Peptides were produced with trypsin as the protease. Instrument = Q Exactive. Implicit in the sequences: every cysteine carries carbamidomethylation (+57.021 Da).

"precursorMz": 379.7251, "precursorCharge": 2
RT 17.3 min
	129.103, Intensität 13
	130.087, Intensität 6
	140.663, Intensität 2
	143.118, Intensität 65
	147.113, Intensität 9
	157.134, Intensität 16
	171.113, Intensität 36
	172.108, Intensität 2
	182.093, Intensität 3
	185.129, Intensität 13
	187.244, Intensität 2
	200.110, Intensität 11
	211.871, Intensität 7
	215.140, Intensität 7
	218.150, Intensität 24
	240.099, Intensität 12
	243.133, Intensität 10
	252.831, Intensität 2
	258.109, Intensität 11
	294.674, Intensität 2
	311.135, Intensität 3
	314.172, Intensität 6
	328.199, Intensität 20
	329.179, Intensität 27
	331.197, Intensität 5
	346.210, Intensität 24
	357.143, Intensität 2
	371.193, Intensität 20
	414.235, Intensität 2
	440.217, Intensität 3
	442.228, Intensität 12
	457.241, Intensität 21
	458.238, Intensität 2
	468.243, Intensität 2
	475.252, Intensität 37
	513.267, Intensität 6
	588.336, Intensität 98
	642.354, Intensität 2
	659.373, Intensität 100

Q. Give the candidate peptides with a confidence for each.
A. VALEQAK (near certain, 99%)

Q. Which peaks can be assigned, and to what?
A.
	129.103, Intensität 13 y_1-H2O
	130.087, Intensität 6 y_1-NH3
	140.663, Intensität 2 unknown
	143.118, Intensität 65 a_2
	147.113, Intensität 9 y_1
	157.134, Intensität 16 internal AL-CO
	171.113, Intensität 36 b_2
	172.108, Intensität 2 unknown
	182.093, Intensität 3 unknown
	185.129, Intensität 13 internal AL
	187.244, Intensität 2 unknown
	200.110, Intensität 11 unknown
	211.871, Intensität 7 unknown
	215.140, Intensität 7 internal LE-CO
	218.150, Intensität 24 y_2
	240.099, Intensität 12 internal EQ-H2O
	243.133, Intensität 10 internal LE
	252.831, Intensität 2 unknown
	258.109, Intensität 11 internal EQ
	294.674, Intensität 2 y_5 2+
	311.135, Intensität 3 unknown
	314.172, Intensität 6 internal ALE
	328.199, Intensität 20 y_3-H2O
	329.179, Intensität 27 y_3-NH3
	331.197, Intensität 5 unknown
	346.210, Intensität 24 y_3
	357.143, Intensität 2 unknown
	371.193, Intensität 20 internal LEQ
	414.235, Intensität 2 unknown
	440.217, Intensität 3 unknown
	442.228, Intensität 12 internal ALEQ
	457.241, Intensität 21 y_4-H2O
	458.238, Intensität 2 unknown
	468.243, Intensität 2 unknown
	475.252, Intensität 37 y_4
	513.267, Intensität 6 unknown
	588.336, Intensität 98 y_5
	642.354, Intensität 2 unknown
	659.373, Intensität 100 y_6

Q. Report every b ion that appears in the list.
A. b2.